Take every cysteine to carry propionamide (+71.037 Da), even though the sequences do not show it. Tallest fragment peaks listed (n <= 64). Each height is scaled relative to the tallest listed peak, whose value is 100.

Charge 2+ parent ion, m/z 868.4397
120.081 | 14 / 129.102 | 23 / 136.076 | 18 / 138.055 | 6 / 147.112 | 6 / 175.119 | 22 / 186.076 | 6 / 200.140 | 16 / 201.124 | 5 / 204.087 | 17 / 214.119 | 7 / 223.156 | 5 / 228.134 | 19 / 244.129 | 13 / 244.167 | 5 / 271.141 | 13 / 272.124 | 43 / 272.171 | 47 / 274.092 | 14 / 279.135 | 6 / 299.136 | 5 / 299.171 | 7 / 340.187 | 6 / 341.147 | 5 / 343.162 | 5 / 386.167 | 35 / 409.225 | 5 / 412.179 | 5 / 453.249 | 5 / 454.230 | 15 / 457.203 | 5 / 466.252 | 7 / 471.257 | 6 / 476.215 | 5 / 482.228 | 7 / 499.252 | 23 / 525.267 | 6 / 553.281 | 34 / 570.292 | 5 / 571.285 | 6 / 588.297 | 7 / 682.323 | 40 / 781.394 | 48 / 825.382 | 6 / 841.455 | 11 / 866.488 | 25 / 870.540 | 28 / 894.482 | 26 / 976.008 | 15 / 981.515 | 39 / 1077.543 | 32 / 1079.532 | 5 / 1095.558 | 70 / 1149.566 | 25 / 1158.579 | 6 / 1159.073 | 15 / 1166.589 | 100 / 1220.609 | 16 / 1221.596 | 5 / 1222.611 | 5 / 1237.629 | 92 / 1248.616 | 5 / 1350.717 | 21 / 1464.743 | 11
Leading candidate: DGVNLAANSLVESGHPR, 99%
Molecular formula: C72H118N24O26; Theoretical neutral mass: 1734.8649 Da; Explained intensity: 73%; Protein: Spectrin beta chain, erythrocytic (SPTB, P11277); Position in protein: 905-921; Organism: Homo sapiens; Measured neutral mass: 1734.865 Da; Peptide ends: one end was not made by the enzyme
Peak annotations: 175.119 (y(1)), 272.171 (y(2)), 409.225 (y(3)), 466.252 (y(4)), 553.281 (y(5)), 682.323 (y(6)), 781.394 (y(7)), 894.482 (y(8)), 981.515 (y(9)), 1095.558 (y(10)), 1166.589 (y(11)), 1237.629 (y(12)), 1350.717 (y(13)), 1464.743 (y(14)), 272.124 (b(3)), 386.167 (b(4)), 499.252 (b(5)), 570.292 (b(6)), 1077.543 (y(10)-H2O), 1149.566 (y(11)-NH3), 1220.609 (y(12)-NH3), 482.228 (b(5)-NH3), 825.382 (b(9)-NH3), 244.129 (a(3)), 471.257 (a(5)), 200.140 (int. NL-CO), 201.124 (int. SL), 214.119 (int. VN), 228.134 (int. NL), 271.141 (int. GVN), 299.171 (int. NLA)

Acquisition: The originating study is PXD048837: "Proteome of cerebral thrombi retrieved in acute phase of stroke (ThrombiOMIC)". The origin of the sample is Homo sapiens. Conditions of this sample: material: cerebral thrombus; clinical group: acute ischemic stroke with large vessel occlusion; treatment: mechanical thrombectomy; extract: gel portion 130-40 kDa, in-gel tryptic digest. Digestion: trypsin. Precursors were fragmented using HCD; instrument: Q Exactive.